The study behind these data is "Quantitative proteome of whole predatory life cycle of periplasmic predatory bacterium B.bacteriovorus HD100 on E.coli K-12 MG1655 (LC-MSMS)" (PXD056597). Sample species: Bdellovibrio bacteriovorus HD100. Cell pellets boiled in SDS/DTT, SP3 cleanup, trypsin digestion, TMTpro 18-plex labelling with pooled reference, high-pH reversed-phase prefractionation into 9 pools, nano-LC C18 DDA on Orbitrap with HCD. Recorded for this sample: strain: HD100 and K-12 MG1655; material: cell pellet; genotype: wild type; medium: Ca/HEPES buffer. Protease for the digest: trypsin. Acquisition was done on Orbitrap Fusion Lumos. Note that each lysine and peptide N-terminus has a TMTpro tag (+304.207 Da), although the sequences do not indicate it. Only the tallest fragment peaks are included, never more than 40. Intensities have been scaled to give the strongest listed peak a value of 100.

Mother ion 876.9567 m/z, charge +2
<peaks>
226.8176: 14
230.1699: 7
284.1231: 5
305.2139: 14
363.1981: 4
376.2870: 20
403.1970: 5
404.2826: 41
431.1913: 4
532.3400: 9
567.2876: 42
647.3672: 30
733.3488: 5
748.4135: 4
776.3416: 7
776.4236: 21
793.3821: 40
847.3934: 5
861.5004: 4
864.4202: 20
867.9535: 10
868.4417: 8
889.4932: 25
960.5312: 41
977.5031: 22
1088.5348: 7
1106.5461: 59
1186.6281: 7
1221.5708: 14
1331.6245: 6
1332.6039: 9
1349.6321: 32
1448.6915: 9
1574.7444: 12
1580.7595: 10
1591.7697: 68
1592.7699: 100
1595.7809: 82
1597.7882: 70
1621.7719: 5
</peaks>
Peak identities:
y3 +STR 363.1981
y5 +GF 567.2876
y7 +PE 793.3821
y8 +A 864.4202
y9 +L 977.5031
y10 +E 1106.5461
y11 +D 1221.5708
y12 +Q 1349.6321
b1 +V 404.2826
b2 +Q 532.3400
b3 +D 647.3672
b5 +EL 889.4932
b6 +A 960.5312
b8 +PE 1186.6281
y8-NH3 847.3934
y10-H2O 1088.5348
y12-H2O 1331.6245
y12-NH3 1332.6039
a1 376.2870
a5 861.5004
prec-H2O^2 867.9535
prec-NH3^2 868.4417
int PEG 284.1231
int PEGF 431.1913
whole tag 305.2139
Proposed sequence: VQDELAPEGFSTR
Chance of being right: 99%
Modifications: only the fixed ones
Formula: C70[13C]7H122N18[15N]2O26
Precursor mass error: -1.5 ppm
From protein: Iron-sulfur cluster-binding protein (Bd2614, Q6MK02)
Protein positions: 445-457
Order not fixed by the main ion series: P7-E8, G9-F10, S11-R13